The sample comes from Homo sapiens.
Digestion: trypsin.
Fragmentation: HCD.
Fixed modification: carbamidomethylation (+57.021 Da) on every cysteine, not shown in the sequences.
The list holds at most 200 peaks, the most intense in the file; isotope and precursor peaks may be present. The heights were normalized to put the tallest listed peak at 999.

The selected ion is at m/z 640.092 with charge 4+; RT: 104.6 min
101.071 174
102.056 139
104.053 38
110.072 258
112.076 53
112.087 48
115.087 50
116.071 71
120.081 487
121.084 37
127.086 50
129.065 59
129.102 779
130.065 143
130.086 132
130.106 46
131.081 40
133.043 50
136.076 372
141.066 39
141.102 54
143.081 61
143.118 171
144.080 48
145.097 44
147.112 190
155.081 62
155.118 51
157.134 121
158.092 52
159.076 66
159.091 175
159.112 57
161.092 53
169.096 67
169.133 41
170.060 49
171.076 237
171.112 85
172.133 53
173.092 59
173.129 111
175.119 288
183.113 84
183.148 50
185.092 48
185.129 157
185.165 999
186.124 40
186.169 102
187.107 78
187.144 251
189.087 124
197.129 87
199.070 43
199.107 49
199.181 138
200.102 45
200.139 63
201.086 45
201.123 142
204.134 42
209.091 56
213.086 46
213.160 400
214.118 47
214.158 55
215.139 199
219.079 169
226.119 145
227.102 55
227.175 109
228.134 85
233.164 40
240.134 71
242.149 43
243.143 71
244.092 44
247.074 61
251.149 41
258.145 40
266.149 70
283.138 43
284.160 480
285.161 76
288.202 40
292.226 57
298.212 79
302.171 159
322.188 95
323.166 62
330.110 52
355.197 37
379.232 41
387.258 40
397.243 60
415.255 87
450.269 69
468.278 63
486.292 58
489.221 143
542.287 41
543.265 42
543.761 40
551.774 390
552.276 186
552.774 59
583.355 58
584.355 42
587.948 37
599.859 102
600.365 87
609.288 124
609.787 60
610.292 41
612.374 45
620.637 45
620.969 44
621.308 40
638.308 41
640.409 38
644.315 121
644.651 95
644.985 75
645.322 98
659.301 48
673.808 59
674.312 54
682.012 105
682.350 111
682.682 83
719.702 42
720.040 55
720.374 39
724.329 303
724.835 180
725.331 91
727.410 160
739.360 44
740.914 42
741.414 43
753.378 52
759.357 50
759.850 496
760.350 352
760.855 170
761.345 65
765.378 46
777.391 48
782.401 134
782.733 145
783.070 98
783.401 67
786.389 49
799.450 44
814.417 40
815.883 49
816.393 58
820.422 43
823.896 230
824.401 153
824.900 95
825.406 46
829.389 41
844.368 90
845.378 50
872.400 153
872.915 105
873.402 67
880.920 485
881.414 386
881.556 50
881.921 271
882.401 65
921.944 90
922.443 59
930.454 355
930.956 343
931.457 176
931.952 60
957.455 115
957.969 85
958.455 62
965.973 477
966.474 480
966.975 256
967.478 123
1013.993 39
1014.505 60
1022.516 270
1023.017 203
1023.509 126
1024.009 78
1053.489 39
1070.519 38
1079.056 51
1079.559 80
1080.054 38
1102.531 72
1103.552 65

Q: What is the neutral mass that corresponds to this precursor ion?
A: Mass (neutral) 2556.339 Da, computed as (m/z − 1.00728) × 4.

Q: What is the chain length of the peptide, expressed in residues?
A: It contains 23 residues.

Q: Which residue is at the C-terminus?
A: Arginine [R].

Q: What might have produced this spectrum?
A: VLSTLLAVNKATEDQLSERPCGR [0.99]

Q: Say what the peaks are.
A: 185.165 (a2), 759.850 (y13 2+), 880.920 (y15 2+), 966.474 (y17 2+ M+1), 284.160 (internal-LST-H2O), 965.973 (y17 2+), 213.160 (b2), 551.774 (y9 2+), 881.414 (y15 2+ M+1), 930.454 (y16 2+), 760.350 (y13 2+ M+1), 930.956 (y16 2+ M+1), 724.329 (y12 2+), 175.119 (y1), 881.921 (y15 2+ M+2), 1022.516 (y18 2+), 966.975 (y17 2+ M+2), 187.144 (internal-TL-CO), 171.076 (internal-ST-H2O), 823.896 (y14 2+), 1023.017 (y18 2+ M+1), 215.139 (internal-TL), 552.276 (y9 2+ M+1), 724.835 (y12 2+ M+1), 931.457 (y16 2+ M+2), 101.071 (immonium Q), 143.118 (internal-AV-CO), 760.855 (y13 2+ M+2), 302.171 (internal-LST), 185.129 (internal-LA), 872.400 (y15-NH3 2+), 824.401 (y14 2+ M+1), 782.733 (y21 3+ M+1), 489.221 (y4), 201.123 (internal-LS), 102.056 (immonium E), 199.181 (internal-LL-CO), 782.401 (y21 3+), 609.288 (y10 2+), 189.087 (internal-ST), 967.478 (y17 2+ M+3), 644.315 (y17 3+), 157.134 (internal-LA-CO), 957.455 (y8-NH3), 173.129 (internal-LS-CO), 682.350 (y18 3+ M+1), 227.175 (internal-LL), 682.012 (y18 3+), 186.169 (a2 M+1), 783.070 (y21 3+ M+2), 645.322 (y17 3+ M+3), 644.651 (y17 3+ M+1), 824.900 (y14 2+ M+2), 725.331 (y12 2+ M+2), 844.368 (y7-NH3), 921.944 (y16-NH3 2+), 415.255 (internal-LSTL), 197.129 (internal-TL-H2O), 171.112 (internal-AV), 183.113 (internal-LS-H2O), 682.682 (y18 3+ M+2), 1079.559 (y19 2+ M+1), 298.212 (internal-LLA), 285.161 (internal-LST-H2O M+1), 644.985 (y17 3+ M+2), 1102.531 (y9), 243.143 (internal-NK), 783.401 (y21 3+ M+3), 200.139 (internal-KA), 323.166 (y5 2+), 155.081 (internal-AT-H2O), 958.455 (y8-NH3 M+1), 931.952 (y16 2+ M+3), 609.787 (y10 2+ M+1), 922.443 (y16-NH3 2+ M+1), 552.774 (y9 2+ M+2), 673.808 (y11 2+), 173.092 (internal-AT), 720.040 (y19 3+ M+1), 674.312 (y11 2+ M+1), 161.092 (internal-ST-CO), 158.092 (y1-NH3), 1079.056 (y19 2+), 845.378 (y7-NH3 M+1), 133.043 (immonium C(cam)), 112.087 (immonium R-NH3), 214.118 (internal-VN), 825.406 (y14 2+ M+3), 620.637 (y16 3+), 620.969 (y16 3+ M+1), 145.097 (internal-AT-CO), 244.092 (internal-DQ), 242.149 (internal-QL), 719.702 (y19 3+), 543.265 (y9-NH3 2+), 610.292 (y10 2+ M+2), 186.124 (internal-VN-CO), 621.308 (y16 3+ M+2), 1013.993 (y18-NH3 2+), 720.374 (y19 3+ M+2), 1080.054 (y19 2+ M+2)

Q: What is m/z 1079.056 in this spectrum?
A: The peak at m/z 1079.056 is the ion y19 2+, which here means the last 19 residues (LLAVNKATEDQLSERPCGR), charge 2+.

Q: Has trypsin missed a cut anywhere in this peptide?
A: The chain stayed uncut after K10, which makes 1.